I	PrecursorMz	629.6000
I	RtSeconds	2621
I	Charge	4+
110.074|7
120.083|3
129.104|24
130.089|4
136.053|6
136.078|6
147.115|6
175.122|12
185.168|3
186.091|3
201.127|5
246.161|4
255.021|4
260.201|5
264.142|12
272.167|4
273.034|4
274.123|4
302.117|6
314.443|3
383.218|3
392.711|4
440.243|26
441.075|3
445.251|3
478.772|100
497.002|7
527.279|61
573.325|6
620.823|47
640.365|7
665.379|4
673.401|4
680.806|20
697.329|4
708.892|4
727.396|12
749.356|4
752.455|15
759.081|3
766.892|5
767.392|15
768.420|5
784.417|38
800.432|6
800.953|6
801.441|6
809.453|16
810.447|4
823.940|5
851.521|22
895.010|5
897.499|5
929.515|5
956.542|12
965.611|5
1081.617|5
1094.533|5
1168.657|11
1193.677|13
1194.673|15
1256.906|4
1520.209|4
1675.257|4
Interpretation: KNGRISLVLGGDHSLAIGSISGHAR (good)
PTMs: none
Molecular formula: C107H183N37O33
Monoisotopic mass: 2514.3779 Da
Mass error: -2.8 ppm
Share of listed intensity explained: 48%
Cleavages seen: 11 of 24
Protein: Arginase-1 (ARG1, P05089)
Protein positions: 89-113
Organism: Homo sapiens
Measured neutral mass: 2514.371 Da
Fragment matches: 110.07 = immonium H, 175.12 = y1, 201.13 = internal IS, 246.16 = y2, 264.14 = y5^2+, 272.17 = a3, 383.22 = y3, 392.71 = y8^2+, 440.24 = y4, 527.28 = y5, 640.37 = y6, 665.38 = b13-18^2+, 708.89 = b14-18^2+, 727.40 = y7, 752.46 = b7-17, 767.39 = y8-17, 784.42 = y8, 800.95 = b16-18^2+, 801.44 = b16-17^2+, 851.52 = b8-17, 895.01 = b18^2+, 897.50 = y9, 929.52 = b19-18^2+, 1081.62 = y11, 1168.66 = y12, 1193.68 = b12-17, 1194.67 = b12-17 M+1

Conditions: Biological source: Homo sapiens. Digestion protease: trypsin. Fragment ions were generated by HCD.